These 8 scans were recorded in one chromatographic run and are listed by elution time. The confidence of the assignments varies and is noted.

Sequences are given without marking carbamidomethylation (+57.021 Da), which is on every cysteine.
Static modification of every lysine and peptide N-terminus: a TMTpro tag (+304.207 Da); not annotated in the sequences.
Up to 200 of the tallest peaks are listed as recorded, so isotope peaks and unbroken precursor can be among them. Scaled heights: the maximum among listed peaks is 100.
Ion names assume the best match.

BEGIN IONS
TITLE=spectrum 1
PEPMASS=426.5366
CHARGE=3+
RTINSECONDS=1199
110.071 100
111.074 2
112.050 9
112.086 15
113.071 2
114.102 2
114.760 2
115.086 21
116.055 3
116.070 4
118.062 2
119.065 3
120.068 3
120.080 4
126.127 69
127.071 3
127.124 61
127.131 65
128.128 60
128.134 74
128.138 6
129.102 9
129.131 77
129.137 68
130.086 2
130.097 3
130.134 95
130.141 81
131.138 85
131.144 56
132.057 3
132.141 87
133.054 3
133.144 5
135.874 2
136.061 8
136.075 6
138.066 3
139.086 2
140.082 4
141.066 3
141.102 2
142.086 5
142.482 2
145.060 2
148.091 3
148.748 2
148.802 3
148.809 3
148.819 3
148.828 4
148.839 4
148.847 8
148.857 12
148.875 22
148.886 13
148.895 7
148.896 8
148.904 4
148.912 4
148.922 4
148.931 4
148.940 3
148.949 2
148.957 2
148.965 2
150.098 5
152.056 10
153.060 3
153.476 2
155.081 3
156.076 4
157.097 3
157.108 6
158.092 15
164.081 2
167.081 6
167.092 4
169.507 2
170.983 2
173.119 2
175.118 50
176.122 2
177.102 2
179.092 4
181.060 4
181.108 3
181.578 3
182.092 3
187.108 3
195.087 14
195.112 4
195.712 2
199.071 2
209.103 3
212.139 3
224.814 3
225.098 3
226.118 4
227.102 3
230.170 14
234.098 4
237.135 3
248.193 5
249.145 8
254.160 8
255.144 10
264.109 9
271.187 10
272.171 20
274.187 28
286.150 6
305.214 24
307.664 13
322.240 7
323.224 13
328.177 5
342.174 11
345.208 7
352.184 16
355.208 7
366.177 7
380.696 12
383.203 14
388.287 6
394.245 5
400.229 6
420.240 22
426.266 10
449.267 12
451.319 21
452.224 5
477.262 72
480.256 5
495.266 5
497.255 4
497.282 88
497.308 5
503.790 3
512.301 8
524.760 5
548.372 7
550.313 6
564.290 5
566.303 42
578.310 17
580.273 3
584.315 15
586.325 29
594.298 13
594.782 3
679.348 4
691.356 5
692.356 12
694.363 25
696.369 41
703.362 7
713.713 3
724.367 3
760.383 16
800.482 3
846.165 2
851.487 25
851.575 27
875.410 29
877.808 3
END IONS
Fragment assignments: none
First choice: unknown

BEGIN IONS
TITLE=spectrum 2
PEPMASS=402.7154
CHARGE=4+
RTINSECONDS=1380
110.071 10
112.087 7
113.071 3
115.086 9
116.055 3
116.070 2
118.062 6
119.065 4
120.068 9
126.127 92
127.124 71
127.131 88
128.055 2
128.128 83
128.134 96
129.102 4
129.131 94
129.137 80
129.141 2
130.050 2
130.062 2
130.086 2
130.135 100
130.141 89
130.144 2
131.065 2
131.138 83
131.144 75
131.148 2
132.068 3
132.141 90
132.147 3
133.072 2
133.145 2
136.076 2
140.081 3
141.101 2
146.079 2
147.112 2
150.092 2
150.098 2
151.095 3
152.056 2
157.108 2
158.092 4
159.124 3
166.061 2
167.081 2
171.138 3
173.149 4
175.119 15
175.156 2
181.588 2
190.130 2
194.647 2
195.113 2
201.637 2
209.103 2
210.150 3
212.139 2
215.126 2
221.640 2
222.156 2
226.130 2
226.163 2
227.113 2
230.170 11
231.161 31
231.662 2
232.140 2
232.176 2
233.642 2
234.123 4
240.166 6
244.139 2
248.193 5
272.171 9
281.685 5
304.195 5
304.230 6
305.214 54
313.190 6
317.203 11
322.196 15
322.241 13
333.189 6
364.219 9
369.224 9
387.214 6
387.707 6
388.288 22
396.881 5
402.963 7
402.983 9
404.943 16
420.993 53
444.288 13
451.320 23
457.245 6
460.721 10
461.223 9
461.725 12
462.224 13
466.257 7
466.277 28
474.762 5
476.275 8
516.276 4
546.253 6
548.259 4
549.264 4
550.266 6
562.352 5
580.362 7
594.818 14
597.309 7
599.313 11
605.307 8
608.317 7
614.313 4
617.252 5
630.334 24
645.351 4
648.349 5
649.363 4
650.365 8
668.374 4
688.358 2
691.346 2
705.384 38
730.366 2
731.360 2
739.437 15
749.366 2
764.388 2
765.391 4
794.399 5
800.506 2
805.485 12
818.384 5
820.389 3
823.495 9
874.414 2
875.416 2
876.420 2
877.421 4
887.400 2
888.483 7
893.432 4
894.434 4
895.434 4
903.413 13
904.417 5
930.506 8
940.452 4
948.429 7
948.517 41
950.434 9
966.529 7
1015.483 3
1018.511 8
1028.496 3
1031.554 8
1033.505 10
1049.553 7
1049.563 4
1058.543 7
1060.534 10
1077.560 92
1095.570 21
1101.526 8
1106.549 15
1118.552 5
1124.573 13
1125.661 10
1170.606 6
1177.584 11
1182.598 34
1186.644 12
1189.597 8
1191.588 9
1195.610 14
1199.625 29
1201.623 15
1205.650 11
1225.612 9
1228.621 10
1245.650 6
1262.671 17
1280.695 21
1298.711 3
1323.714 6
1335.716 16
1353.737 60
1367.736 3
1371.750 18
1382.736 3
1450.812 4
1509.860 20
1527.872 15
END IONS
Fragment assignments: none
First choice: no reliable match

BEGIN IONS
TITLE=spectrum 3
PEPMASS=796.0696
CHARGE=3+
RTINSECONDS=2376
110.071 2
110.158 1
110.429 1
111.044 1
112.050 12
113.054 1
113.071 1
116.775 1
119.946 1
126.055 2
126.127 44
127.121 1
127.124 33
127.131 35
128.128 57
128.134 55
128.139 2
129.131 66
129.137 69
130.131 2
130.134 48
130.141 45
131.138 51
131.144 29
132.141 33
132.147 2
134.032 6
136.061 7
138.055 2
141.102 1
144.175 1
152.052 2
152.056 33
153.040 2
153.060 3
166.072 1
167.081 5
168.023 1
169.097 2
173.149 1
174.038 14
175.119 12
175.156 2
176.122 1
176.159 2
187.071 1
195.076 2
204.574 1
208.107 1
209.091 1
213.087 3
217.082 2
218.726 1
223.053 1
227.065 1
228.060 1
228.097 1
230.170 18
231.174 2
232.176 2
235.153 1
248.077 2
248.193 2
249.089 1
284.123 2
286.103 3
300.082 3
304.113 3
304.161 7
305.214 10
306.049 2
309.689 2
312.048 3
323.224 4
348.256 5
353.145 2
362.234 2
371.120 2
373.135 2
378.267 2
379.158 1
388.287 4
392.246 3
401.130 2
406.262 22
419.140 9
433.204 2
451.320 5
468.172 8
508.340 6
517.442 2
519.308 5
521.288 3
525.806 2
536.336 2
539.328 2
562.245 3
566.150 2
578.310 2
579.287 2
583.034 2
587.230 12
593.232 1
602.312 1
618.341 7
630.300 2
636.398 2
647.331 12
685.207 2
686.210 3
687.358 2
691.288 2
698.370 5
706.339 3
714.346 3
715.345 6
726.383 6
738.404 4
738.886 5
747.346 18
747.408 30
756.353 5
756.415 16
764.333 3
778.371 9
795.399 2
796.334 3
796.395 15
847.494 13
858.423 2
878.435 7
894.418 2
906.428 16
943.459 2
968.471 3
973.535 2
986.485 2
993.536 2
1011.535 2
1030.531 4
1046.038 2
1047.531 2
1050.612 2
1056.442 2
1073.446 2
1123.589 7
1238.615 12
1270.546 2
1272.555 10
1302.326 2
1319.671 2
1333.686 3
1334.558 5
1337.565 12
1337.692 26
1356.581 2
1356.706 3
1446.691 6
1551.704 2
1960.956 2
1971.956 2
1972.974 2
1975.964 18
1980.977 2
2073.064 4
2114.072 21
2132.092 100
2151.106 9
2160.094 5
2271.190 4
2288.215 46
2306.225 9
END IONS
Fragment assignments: {"126.127": "tag reporter", "127.121": "tag reporter", "127.124": "tag reporter", "127.131": "tag reporter", "128.128": "tag reporter", "128.134": "tag reporter", "128.139": "tag reporter", "129.131": "tag reporter", "129.137": "tag reporter", "130.131": "tag reporter", "130.134": "tag reporter", "130.141": "tag reporter", "131.138": "tag reporter", "131.144": "tag reporter", "132.141": "tag reporter", "132.147": "tag reporter", "175.119": "y1", "176.122": "y1 iso1", "304.161": "y2", "305.214": "whole tag", "433.204": "y3", "525.806": "b4-H3PO4++", "562.245": "y4", "691.288": "y5", "1050.612": "b4-H3PO4", "1123.589": "y6", "1238.615": "y7", "1551.704": "y10-H3PO4"}
First choice: KS[+79.9663]EDDKEEEER
Conf.: strong
Calculated mass: 2385.1883 Da
Mass error: -0.5 ppm
Bond coverage: 7 of 10

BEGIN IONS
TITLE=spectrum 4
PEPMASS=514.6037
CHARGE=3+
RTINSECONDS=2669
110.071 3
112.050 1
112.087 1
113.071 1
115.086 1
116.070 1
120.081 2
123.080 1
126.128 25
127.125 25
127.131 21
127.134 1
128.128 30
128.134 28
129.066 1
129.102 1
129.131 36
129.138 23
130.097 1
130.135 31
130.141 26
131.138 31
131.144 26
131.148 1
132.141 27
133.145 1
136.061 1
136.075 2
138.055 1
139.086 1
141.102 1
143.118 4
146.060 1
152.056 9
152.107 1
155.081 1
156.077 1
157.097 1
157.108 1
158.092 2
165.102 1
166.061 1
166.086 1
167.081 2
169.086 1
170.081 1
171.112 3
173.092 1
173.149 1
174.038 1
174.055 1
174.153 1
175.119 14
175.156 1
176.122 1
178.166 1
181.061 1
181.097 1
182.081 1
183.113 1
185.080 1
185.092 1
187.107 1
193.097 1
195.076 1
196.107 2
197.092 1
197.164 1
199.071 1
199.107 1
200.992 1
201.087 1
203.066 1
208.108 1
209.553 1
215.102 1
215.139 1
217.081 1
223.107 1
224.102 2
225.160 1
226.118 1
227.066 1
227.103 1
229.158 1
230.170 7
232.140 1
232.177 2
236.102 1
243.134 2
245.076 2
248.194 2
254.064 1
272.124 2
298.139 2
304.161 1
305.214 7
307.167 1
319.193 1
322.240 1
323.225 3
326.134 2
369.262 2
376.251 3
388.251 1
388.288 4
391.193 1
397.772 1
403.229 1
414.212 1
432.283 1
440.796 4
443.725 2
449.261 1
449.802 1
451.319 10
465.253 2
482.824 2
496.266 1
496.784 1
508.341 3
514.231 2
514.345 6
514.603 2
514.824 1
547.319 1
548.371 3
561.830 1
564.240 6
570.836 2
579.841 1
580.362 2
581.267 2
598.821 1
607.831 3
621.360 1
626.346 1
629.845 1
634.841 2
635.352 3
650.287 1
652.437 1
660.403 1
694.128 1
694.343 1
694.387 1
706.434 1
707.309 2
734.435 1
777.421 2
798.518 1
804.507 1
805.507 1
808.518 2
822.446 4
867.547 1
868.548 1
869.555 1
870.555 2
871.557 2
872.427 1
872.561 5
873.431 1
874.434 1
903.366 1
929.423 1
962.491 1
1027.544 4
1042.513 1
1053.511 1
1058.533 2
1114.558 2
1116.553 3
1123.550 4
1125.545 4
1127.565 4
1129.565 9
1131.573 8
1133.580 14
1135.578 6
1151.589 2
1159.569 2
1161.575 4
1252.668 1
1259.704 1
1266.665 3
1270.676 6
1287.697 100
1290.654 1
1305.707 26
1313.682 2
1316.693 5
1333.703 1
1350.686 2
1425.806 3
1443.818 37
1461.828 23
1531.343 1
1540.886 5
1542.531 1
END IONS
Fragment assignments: {"112.087": "imm(R-NH3)", "126.128": "tag reporter", "127.125": "tag reporter", "127.131": "tag reporter", "127.134": "tag reporter", "128.128": "tag reporter", "128.134": "tag reporter", "129.131": "tag reporter", "129.138": "tag reporter", "130.135": "tag reporter", "130.141": "tag reporter", "131.138": "tag reporter", "131.144": "tag reporter", "131.148": "tag reporter", "132.141": "tag reporter", "133.145": "tag reporter", "136.075": "imm(Y)", "157.108": "y1-H2O", "158.092": "y1-NH3", "175.119": "y1", "176.122": "y1 iso1", "304.161": "y2", "305.214": "whole tag", "369.262": "b1++", "397.772": "b2++", "514.603": "parent+++", "570.836": "b5-H3PO4++", "635.352": "b6-H3PO4++", "650.287": "y5-H3PO4", "707.309": "y6-H3PO4"}
First choice: KGNYS[+79.9663]ER
Conf.: moderate

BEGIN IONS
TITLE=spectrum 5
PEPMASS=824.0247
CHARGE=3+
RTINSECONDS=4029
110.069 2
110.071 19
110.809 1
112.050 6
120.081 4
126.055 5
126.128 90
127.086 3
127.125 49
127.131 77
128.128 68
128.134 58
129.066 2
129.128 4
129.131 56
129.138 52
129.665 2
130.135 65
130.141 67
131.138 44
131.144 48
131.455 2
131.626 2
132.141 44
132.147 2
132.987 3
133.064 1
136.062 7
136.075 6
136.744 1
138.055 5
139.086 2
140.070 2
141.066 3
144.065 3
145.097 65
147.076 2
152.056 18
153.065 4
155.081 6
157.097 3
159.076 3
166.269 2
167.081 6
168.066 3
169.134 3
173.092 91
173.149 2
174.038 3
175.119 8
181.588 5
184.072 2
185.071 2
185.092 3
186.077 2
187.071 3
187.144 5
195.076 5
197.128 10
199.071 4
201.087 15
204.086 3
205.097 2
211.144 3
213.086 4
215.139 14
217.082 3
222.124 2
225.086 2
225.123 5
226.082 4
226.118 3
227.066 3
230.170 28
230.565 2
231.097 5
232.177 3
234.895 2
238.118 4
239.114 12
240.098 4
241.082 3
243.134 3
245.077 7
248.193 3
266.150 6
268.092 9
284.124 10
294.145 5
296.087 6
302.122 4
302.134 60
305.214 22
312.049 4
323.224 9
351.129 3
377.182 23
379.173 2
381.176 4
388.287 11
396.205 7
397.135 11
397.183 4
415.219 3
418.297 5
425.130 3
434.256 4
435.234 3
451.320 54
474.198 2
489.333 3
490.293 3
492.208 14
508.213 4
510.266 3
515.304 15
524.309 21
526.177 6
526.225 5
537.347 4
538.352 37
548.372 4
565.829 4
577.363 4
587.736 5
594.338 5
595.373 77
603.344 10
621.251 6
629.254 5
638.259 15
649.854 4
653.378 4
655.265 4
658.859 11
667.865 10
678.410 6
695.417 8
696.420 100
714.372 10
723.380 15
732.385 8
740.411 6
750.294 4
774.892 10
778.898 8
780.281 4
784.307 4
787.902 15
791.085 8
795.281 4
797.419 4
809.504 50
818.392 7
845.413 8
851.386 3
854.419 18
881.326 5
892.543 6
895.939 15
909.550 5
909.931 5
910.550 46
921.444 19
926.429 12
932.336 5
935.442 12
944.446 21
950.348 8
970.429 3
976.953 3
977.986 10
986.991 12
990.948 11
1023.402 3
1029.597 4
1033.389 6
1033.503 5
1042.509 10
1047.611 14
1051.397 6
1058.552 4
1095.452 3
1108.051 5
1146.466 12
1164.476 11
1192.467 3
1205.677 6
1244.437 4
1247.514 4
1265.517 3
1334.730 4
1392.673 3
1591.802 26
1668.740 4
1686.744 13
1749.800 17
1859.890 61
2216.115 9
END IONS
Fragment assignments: none
First choice: no confident match

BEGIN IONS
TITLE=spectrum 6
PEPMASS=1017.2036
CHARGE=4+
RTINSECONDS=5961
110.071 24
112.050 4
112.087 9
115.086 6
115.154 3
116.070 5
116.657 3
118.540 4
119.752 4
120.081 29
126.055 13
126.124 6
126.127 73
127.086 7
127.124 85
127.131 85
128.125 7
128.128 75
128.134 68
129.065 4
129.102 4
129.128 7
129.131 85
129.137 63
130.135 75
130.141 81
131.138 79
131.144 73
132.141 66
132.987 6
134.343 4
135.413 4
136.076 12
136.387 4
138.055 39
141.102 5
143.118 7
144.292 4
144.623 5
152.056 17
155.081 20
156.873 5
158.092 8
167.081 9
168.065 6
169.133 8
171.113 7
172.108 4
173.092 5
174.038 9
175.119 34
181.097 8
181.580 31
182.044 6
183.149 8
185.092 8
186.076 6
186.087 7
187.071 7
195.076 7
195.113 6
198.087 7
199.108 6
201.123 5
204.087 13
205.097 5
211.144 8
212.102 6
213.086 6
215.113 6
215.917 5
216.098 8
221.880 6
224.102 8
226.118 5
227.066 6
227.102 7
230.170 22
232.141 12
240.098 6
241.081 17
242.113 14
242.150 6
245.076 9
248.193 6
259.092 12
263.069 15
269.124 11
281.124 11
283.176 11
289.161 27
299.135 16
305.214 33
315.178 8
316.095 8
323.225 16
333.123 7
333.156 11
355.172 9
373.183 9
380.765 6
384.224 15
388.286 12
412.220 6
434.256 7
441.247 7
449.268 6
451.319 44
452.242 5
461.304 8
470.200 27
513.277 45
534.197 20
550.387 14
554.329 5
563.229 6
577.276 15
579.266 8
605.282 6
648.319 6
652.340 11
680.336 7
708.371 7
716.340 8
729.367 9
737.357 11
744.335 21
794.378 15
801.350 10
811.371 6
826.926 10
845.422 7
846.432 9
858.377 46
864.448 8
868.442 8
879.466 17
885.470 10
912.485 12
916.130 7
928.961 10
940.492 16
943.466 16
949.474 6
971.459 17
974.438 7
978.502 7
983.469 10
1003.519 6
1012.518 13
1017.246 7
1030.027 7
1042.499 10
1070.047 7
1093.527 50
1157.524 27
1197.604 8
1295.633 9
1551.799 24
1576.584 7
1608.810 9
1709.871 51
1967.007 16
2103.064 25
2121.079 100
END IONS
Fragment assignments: none
First choice: not identified

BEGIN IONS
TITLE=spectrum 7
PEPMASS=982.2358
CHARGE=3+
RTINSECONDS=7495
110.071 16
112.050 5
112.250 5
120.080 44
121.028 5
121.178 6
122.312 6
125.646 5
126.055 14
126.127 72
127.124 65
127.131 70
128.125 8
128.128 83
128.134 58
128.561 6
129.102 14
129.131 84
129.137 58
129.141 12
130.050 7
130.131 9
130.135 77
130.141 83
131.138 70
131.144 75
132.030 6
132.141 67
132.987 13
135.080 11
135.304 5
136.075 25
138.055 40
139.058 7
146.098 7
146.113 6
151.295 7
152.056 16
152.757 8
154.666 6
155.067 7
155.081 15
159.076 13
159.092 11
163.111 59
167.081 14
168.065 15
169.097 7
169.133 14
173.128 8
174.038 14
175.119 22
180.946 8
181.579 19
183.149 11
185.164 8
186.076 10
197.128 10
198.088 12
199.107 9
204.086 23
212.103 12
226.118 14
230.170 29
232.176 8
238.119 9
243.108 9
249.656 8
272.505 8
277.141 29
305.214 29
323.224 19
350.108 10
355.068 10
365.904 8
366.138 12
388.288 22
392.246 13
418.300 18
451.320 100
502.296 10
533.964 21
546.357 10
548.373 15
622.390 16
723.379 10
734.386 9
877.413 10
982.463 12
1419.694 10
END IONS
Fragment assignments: none
First choice: unknown

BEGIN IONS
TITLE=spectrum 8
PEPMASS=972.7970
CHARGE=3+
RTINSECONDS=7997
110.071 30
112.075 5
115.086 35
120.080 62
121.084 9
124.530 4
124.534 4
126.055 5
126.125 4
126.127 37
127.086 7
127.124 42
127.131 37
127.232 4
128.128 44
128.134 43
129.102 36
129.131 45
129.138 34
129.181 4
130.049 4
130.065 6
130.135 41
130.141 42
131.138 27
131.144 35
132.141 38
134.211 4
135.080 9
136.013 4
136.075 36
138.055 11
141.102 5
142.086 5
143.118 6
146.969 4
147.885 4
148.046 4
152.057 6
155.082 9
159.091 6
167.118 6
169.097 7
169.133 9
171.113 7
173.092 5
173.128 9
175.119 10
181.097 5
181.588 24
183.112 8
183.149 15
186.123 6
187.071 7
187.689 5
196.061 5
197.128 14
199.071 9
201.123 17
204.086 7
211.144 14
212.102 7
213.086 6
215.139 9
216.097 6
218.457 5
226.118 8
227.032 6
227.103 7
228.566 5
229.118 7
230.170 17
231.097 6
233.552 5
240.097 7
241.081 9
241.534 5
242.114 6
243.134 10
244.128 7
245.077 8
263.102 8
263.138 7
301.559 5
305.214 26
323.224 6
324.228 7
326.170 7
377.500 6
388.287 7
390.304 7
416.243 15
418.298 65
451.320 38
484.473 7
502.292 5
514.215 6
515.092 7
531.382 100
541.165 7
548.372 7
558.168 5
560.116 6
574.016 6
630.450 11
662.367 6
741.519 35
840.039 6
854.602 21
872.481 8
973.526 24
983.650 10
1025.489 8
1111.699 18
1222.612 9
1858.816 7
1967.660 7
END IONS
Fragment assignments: none
First choice: unknown

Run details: The sample material stems from Mus musculus. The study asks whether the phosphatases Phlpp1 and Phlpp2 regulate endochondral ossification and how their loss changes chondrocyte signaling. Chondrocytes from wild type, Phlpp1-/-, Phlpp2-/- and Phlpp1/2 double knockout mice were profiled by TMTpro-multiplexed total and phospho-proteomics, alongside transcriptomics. The peptides result from digestion with trypsin. The instrument used was Orbitrap Fusion Lumos.